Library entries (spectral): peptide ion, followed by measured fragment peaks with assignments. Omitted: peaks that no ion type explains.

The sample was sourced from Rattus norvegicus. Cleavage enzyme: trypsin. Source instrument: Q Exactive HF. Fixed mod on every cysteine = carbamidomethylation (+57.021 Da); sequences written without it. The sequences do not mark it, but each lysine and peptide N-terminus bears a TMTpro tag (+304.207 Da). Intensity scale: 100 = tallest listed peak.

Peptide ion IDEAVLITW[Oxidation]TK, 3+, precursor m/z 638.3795
-----
(199.180 3) <internal LI-CO>
(215.139 4) <internal IT>
(227.175 2) <internal LI>
(286.119 2) <internal TW[Oxidation]-H2O>
(304.129 4) <internal TW[Oxidation]>
(305.214 9) <cleaved tag>
(418.298 5) <b1>
(451.320 39) <y1>
(533.325 7) <b2>
(534.357 3) <y2-H2O>
(552.368 40) <y2>
(662.369 22) <b3>
(705.411 5) <a4>
(733.405 88) <b4>
(736.431 33) <y3-H2O>
(754.443 4) <y3>
(804.478 7) <a5>
(832.473 100) <b5>
(837.480 5) <y4-H2O>
(855.489 23) <y4>
(917.563 2) <a6>
(945.557 42) <b6>
(968.574 4) <y5>
(1058.642 3) <b7>
-----
Estimated probability: 0.90

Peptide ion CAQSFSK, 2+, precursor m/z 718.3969
-----
(305.215 90) <cleaved tag>
(437.250 21) <a1>
(451.320 81) <y1>
(465.245 76) <b1>
(508.288 18) <a2>
(536.282 51) <b2>
(538.352 72) <y2>
(636.346 26) <a3>
(664.341 94) <b3>
(685.421 51) <y3>
(723.383 12) <a4>
(733.361 14) <b4-H2O>
(751.373 69) <b4>
(772.453 100) <y4>
(870.443 15) <a5>
(898.440 26) <b5>
(900.511 16) <y5>
(971.549 21) <y6>
(985.470 13) <b6>
-----
Estimated probability: 0.99

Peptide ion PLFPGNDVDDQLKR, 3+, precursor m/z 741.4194
-----
(120.081 4) <Imm-F>
(175.119 9) <y1>
(305.215 13) <cleaved tag>
(384.152 5) <internal PGND>
(487.357 10) <a2>
(515.352 28) <b2>
(634.425 14) <a3>
(662.420 41) <b3>
(848.564 30) <y4>
(963.591 25) <y5>
(1045.561 12) <b7>
(1078.617 5) <y6>
(1177.687 22) <y7>
(1259.660 4) <b9>
(1292.714 4) <y8>
(1374.687 6) <b10>
(1463.778 9) <y10>
(1543.807 11) <y11-NH3>
(1560.831 100) <y11>
(1707.898 25) <y12>
(1820.980 4) <y13>
(2222.241 96) <prec>
-----
Estimated probability: 0.99